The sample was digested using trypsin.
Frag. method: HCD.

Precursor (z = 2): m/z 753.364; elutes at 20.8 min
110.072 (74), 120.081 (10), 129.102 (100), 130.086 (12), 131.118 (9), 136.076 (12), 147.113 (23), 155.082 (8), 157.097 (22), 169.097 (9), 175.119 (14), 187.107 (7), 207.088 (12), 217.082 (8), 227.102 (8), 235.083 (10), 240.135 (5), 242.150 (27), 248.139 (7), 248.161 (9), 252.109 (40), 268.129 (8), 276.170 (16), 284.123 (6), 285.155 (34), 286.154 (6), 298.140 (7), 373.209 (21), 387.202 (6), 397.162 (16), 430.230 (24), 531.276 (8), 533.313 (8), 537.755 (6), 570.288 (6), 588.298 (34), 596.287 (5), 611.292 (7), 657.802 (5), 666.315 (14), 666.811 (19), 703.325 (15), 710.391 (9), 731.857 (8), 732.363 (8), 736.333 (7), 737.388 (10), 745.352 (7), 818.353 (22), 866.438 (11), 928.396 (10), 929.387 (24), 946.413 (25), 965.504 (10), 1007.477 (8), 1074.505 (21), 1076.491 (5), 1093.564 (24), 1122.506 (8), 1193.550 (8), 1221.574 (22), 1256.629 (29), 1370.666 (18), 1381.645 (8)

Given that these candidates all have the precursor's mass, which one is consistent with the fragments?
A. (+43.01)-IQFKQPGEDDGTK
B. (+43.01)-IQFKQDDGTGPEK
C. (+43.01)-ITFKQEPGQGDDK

Result: B, (+43.01)-IQFKQDDGTGPEK.

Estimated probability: 99%
What each peak is:
mz,ion
147.113,y1
373.209,y3
430.230,y4
531.276,y5
588.298,y6
703.325,y7
818.353,y8
946.413,y9
1074.505,y10
537.755,y10^2+
1221.574,y11
611.292,y11^2+
157.097,b1
285.155,b2
1076.491,b9
130.086,y1-NH3
570.288,y6-H2O
928.396,y9-H2O
929.387,y9-NH3
666.315,y12-H2O^2+
666.811,y12-NH3^2+
268.129,b2-NH3
129.102,a1
155.082,internal-GP
227.102,internal-PE
276.170,internal-FK
284.123,internal-GPE
120.081,immonium F